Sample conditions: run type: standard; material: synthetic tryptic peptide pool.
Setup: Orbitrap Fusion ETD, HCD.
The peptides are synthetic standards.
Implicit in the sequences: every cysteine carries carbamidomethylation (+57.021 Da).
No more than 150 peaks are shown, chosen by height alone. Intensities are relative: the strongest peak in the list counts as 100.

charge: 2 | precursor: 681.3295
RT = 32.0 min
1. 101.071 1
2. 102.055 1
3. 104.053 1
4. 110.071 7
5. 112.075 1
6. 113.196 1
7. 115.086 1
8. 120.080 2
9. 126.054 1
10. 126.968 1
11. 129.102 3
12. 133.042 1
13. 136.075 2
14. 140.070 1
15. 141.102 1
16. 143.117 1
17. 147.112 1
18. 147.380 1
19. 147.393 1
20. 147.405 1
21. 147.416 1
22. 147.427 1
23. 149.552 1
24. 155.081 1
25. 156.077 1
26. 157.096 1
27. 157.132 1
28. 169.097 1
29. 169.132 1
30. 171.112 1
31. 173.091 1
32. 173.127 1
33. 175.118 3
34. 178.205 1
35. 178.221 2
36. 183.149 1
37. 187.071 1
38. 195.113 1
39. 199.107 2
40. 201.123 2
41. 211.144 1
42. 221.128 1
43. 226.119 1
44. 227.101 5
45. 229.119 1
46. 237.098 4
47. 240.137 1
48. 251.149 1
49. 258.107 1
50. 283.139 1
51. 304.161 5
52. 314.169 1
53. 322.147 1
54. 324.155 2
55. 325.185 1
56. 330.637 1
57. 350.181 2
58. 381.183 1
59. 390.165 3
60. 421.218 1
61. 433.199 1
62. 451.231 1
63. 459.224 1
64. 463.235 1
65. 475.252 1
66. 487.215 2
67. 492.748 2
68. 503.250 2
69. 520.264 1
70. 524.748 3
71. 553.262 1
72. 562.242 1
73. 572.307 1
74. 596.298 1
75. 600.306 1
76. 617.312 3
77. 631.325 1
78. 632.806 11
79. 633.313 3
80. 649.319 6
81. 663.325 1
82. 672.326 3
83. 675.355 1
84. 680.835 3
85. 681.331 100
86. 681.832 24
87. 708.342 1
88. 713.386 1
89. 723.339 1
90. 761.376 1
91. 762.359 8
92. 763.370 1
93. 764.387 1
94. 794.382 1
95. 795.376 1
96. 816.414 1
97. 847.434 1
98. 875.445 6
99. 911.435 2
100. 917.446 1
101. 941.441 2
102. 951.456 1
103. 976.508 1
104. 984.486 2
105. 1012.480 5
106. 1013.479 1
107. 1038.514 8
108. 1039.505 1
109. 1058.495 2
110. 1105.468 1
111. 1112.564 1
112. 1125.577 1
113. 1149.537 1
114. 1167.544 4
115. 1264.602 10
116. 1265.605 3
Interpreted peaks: 175.118 [y1], 304.161 [y2], 433.199 [y3], 562.242 [y4], 762.359 [y6], 875.445 [y7], 1038.514 [y8], 1167.544 [y9], 1264.602 [y10], 632.806 [y10^2], 195.113 [b2], 324.155 [b3], 487.215 [b4], 600.306 [b5], 713.386 [b6], 1058.495 [b9], 1149.537 [y9-18], 911.435 [b8-18], 459.224 [a4], 572.307 [a5], 672.326 [precursor-18^2], 681.331 [precursor^2], 173.127 [int(LS-28)], 199.107 [int(PE-28)], 201.123 [int(LS)], 227.101 [int(PE)], 390.165 [int(PEY)], 503.250 [int(PEYL)], 102.055 [imm E], 136.075 [imm Y], 633.313 [y10^2 13C], 681.832 [precursor^2 13C], 763.370 [y6 13C], 1039.505 [y8 13C], 1265.605 [y10 13C]
Interpretation: PPEYLLSEEER 0.90
Molecular formula: C60H92N14O22; Calculated monoisotopic mass: 1360.6511 Da; Error: -4.9 ppm; Bonds covered: 10 of 10; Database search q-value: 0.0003; Peptide ends: one end was not made by the enzyme; Order not shown by the fragments: none